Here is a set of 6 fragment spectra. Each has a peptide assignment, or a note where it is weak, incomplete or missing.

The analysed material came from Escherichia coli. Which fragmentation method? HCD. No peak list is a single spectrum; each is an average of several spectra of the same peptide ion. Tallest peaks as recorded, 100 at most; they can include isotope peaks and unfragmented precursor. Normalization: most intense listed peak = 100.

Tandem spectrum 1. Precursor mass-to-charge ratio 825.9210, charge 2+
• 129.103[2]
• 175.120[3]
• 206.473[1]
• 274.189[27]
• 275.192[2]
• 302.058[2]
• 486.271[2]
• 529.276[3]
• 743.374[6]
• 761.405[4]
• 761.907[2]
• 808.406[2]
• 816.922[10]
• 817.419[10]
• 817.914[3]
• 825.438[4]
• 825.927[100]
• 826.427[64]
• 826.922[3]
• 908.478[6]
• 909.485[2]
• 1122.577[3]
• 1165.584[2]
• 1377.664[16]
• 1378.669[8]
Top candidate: ERKDVDVWHPDVR
Match probability: 0.99
Elemental formula: C72H111N23O22; Residues the ladder does not order: R2-D4, V5-D6, V7-H9, P10-D11
Identified fragments: 825.927 is p²⁺ | 826.427 is p²⁺ isotope | 274.189 is y2 | 1377.664 is b11 | 816.922 is p-H2O²⁺ | 817.419 is p-H2O²⁺ isotope | 1378.669 is b11 isotope | 743.374 is b6 | 908.478 is y7 | 761.405 is y12²⁺ | 529.276 is b4 | 175.120 is y1 | 817.914 is p-H2O²⁺ 2nd isotope | 1122.577 is y9 | 826.922 is p²⁺ 2nd isotope | 761.907 is y12²⁺ isotope | 486.271 is y4 | 1165.584 is b9 | 909.485 is y7 isotope | 275.192 is y2 isotope

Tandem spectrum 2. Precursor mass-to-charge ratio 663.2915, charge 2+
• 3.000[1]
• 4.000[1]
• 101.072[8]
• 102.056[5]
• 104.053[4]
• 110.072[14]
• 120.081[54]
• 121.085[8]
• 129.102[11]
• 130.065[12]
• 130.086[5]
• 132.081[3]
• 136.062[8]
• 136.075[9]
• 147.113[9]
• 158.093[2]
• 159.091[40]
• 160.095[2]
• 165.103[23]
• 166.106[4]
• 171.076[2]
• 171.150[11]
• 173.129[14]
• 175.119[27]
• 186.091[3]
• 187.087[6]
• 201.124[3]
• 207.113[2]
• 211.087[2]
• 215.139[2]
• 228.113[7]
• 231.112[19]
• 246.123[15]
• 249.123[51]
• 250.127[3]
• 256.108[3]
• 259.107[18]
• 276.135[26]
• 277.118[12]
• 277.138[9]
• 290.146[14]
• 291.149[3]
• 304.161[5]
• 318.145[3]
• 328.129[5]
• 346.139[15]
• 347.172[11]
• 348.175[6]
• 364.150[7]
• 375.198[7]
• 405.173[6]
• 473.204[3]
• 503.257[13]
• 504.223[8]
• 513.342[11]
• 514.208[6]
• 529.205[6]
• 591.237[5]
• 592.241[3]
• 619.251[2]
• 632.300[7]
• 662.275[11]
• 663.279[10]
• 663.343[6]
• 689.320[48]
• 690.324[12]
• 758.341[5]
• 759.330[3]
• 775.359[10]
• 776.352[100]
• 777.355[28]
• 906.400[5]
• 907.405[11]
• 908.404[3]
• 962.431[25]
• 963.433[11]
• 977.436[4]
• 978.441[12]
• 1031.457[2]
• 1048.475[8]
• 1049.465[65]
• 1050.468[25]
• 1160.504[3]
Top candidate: EFSWSGEQAER
Match probability: 0.99
Elemental formula: C57H80N16O21; Residues the ladder does not order: E1-F2
Identified fragments: 776.352 is y7 | 1049.465 is y9 | 120.081 is imm(F) | 249.123 is a2 | 689.320 is y6 | 159.091 is imm(W) | 777.355 is y7 isotope | 175.119 is y1 | 1050.468 is y9 isotope | 962.431 is y8 | 259.107 is b2-H2O | 346.139 is b3-H2O | 503.257 is y4 | 277.118 is b2 | 690.324 is y6 isotope | 963.433 is y8 isotope | 101.072 is imm(Q) | 121.085 is imm(F) isotope | 375.198 is y3 | 364.150 is b3 | 632.300 is y5 | 102.056 is a1 | 758.341 is y7-H2O | 304.161 is y2 | 250.127 is a2 isotope | 759.330 is y7-NH3 | 473.204 is y8-NH3²⁺ | 160.095 is imm(W) isotope | 1031.457 is y9-H2O | 158.093 is y1-NH3 | 619.251 is b5-H2O

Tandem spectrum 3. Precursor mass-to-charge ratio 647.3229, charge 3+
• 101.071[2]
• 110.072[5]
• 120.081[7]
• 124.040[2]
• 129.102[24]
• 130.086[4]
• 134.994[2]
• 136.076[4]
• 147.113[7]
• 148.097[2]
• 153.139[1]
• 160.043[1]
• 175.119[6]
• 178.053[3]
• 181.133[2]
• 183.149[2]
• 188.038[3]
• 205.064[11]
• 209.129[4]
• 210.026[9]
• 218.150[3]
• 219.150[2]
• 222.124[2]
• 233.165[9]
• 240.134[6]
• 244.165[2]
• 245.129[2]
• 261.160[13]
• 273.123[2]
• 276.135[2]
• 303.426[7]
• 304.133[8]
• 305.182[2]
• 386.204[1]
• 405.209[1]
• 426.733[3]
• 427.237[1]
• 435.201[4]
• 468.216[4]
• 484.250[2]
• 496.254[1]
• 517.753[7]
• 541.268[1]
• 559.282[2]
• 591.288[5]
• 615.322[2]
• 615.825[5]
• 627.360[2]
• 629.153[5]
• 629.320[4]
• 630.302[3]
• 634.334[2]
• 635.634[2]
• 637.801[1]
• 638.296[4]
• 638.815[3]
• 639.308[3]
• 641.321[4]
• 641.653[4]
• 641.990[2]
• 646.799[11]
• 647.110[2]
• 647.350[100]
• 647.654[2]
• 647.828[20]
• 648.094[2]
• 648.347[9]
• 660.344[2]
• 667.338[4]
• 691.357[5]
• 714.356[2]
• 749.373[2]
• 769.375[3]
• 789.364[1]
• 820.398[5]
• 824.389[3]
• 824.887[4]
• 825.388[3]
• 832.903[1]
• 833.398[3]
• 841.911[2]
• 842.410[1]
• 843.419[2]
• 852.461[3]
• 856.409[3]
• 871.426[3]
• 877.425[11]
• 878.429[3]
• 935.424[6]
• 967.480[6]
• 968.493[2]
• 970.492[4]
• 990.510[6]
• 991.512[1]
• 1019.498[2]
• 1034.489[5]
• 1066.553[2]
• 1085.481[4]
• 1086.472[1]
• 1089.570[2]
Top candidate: EKQQC(cam)SLVDGKNTFSAK
Match probability: 0.99
Elemental formula: C81H134N24O29S; Residues the ladder does not order: E1-K2, Q4-L7, G10-K11, N12-F14
Identified fragments: 129.102 is y1-H2O | 120.081 is imm(F) | 147.113 is y1 | 240.134 is b2-H2O | 967.480 is y9 | 130.086 is y1-NH3 | 641.653 is p-H2O³⁺ isotope | 667.338 is y6 | 970.492 is p²⁺ | 641.321 is p-H2O³⁺ | 833.398 is y15-NH3²⁺ | 769.375 is y14-NH3²⁺ | 426.733 is y8²⁺ | 852.461 is y8 | 218.150 is y2 | 968.493 is y9 isotope | 305.182 is y3 | 641.990 is p-H2O³⁺ 2nd isotope | 1066.553 is y10 | 101.071 is imm(Q) | 841.911 is y15²⁺ | 484.250 is y9²⁺ | 386.204 is b3 | 832.903 is y15-H2O²⁺ | 427.237 is y8²⁺ isotope | 496.254 is b4-H2O | 842.410 is y15²⁺ isotope

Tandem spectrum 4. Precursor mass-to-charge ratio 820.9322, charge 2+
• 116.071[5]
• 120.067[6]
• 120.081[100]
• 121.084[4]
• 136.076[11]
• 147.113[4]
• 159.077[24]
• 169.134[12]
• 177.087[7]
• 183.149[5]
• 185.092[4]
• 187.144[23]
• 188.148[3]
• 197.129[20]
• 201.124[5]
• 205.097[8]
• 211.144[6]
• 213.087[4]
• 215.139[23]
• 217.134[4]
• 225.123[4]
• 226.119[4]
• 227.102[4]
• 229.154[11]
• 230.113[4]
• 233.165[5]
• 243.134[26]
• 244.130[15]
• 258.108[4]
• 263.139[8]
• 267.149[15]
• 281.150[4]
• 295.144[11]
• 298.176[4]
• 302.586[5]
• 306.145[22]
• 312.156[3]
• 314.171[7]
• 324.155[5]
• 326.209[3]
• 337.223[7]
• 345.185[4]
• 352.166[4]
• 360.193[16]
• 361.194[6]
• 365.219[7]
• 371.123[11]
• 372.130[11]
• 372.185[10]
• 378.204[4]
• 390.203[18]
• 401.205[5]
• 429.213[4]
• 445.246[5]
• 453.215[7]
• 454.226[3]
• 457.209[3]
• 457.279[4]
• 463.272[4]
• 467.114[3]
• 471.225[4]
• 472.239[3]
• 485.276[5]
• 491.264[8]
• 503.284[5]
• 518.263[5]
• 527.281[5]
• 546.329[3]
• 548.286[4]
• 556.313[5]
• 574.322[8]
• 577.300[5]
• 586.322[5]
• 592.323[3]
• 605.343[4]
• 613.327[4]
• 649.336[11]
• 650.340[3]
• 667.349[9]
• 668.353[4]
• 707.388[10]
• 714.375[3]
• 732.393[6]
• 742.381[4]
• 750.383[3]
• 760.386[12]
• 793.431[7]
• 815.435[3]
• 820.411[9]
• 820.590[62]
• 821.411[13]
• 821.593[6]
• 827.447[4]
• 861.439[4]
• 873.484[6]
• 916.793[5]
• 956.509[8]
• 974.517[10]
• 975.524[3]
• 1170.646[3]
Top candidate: ELFLAGEITPVFFGT
Match probability: 0.99
Elemental formula: C80H117N15O22; Residues the ladder does not order: E1-L2, G6-E7, P10-V11
Identified fragments: 120.081 is imm(F) | 243.134 is b2 | 159.077 is y2-H2O | 215.139 is a2 | 306.145 is y3-H2O | 197.129 is internal-PV | 390.203 is b3 | 267.149 is internal-FF-CO | 169.134 is internal-PV-CO | 760.386 is b7 | 295.144 is internal-FF | 649.336 is y6-H2O | 974.517 is b9 | 372.185 is b3-H2O | 667.349 is y6 | 205.097 is internal-FG | 574.322 is b5 | 956.509 is b9-H2O | 491.264 is internal-PVFF | 177.087 is y2 | 453.215 is y4-H2O | 873.484 is b8 | 120.067 is y1 | 732.393 is a7 | 485.276 is b4-H2O | 503.284 is b4 | 324.155 is y3 | 556.313 is b5-H2O | 401.205 is internal-GEIT | 445.246 is internal-TPVF | 613.327 is b6-H2O | 548.286 is internal-PVFFG | 352.166 is internal-FFG | 668.353 is y6 isotope | 258.108 is internal-AGE | 121.084 is imm(F) isotope | 742.381 is b7-H2O | 471.225 is y4 | 298.176 is internal-TPV | 225.123 is b2-H2O | 650.340 is y6-H2O isotope | 546.329 is a5 | 454.226 is y4-H2O isotope | 750.383 is y7-H2O | 1170.646 is b11 | 975.524 is b9 isotope

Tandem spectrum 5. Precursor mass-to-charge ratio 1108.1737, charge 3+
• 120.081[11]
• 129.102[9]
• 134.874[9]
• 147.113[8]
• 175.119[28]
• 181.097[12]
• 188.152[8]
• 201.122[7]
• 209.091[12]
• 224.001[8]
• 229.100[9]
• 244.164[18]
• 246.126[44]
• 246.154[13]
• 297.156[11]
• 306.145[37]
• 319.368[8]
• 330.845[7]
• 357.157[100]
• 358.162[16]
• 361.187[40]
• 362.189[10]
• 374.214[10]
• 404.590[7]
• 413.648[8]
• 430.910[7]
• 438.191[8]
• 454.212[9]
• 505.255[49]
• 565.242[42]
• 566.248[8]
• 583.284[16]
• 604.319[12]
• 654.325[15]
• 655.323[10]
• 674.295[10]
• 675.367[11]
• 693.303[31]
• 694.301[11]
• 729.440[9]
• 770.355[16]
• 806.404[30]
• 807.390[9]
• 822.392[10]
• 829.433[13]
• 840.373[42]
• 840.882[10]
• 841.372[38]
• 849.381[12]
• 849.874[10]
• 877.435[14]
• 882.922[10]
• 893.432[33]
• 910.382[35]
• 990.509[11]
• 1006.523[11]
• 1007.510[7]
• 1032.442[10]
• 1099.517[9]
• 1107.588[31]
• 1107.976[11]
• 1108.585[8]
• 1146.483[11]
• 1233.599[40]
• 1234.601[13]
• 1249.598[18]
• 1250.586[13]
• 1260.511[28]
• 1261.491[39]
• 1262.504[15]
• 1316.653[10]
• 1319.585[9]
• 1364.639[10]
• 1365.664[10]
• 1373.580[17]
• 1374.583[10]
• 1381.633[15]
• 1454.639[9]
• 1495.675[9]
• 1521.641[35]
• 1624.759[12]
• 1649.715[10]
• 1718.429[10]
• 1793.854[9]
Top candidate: EAC(cam)PMHLAPTSSTVN(deam)TLM(ox)MGDALAMAVMQAR
Match probability: 0.55
Other contenders: EAC(cam)PMHLAPTSSTVN(deam)TLMM(ox)GDALAMAVMQAR (0.25); EAC(cam)PM(ox)HLAPTSSTVN(deam)TLMMGDALAMAVMQAR (0.05)
Localization is not certain.
Identified fragments for the leading candidate: 505.255 is y4 | 1233.599 is y12 | 910.382 is b8 | 806.404 is y7 | 175.119 is y1 | 877.435 is y8 | 246.154 is y2 | 1234.601 is y12 isotope | 1624.759 is y15 | 604.319 is y5 | 990.509 is y9 | 675.367 is y6 | 374.214 is y3 | 674.295 is y13-NH3²⁺ | 1364.639 is y13 | 1365.664 is y13 isotope | 1099.517 is y21-NH3²⁺

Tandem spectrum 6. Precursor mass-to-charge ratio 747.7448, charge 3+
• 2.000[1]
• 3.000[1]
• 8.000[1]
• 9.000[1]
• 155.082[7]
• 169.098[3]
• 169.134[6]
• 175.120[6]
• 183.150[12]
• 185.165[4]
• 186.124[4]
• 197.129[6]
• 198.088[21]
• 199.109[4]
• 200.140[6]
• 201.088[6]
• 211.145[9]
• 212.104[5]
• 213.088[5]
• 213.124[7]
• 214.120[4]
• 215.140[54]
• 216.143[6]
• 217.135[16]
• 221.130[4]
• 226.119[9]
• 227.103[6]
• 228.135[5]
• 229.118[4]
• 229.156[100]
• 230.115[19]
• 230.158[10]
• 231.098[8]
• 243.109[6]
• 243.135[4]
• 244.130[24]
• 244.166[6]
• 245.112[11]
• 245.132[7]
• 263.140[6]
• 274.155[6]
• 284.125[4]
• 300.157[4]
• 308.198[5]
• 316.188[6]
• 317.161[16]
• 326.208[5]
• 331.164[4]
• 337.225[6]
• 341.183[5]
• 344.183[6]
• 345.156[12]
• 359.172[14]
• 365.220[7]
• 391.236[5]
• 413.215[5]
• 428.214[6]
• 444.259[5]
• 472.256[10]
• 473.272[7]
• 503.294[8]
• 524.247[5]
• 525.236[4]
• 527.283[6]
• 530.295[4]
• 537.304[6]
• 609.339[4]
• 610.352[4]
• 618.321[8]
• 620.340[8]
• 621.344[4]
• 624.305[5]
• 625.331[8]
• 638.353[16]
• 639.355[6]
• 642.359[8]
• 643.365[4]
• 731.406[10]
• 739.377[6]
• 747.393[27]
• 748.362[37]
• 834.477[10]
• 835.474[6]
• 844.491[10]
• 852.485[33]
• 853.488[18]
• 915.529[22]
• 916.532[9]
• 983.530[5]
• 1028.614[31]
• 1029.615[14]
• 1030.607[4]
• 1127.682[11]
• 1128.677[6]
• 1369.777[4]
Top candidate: DTVTREAVNQVIALLDSGALR
Match probability: 0.90
Elemental formula: C95H165N29O33; Residues the ladder does not order: D1-V8, N9-Q10, S17-L20
Identified fragments: 1028.614 is y10 | 915.529 is y9 | 1029.615 is y10 isotope | 1127.682 is y11 | 731.406 is y7 | 844.491 is y8 | 916.532 is y9 isotope | 503.294 is y5 | 618.321 is y6 | 428.214 is b8-NH3²⁺ | 1128.677 is y11 isotope | 175.120 is y1 | 1369.777 is y13 | 1030.607 is y10 2nd isotope